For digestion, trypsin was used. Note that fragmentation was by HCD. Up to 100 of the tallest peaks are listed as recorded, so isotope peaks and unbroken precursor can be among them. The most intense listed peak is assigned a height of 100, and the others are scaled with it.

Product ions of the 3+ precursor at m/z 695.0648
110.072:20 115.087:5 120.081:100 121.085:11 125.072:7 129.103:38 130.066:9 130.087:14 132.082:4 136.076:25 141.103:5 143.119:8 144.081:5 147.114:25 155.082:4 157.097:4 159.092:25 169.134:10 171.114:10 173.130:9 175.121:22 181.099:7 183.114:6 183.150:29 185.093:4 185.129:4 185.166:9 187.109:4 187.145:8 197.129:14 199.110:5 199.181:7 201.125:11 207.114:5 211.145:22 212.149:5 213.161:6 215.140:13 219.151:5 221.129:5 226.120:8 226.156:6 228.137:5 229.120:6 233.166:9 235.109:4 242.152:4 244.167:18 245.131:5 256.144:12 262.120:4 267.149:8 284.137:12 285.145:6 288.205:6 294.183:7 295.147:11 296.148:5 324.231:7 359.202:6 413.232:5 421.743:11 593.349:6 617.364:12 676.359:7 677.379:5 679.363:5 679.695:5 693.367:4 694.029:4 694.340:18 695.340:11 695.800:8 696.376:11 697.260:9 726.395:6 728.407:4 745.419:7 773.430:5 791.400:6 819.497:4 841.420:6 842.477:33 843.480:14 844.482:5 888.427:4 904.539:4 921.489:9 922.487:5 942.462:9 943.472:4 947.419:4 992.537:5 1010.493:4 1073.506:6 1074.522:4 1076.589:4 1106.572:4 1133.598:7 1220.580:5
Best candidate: LPILPTTTIGSFPQTVELR (prob. 0.99)
Modifications: none | Formula: C96H159N23O28 | Mass error: +0.0 ppm | Share of listed intensity explained: 32% | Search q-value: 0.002 | Neutral mass: 2082.173 Da | Peptide ends: one end was not made by the enzyme | Residues the ladder does not order: L1-P2, L4-I9, S11-F12, T15-E17
Annotated peaks:
120.081 → immonium F
121.085 → immonium F isotope
175.121 → y1
183.150 → a2
211.145 → b2
212.149 → b2 isotope
288.205 → y2
324.231 → b3
413.232 → y7-NH3^2+
421.743 → y7^2+
617.364 → y5
728.407 → y6-NH3
745.419 → y6
819.497 → b8-H2O
842.477 → y7
843.480 → y7 isotope
844.482 → y7 2nd isotope
1076.589 → y9
1133.598 → y10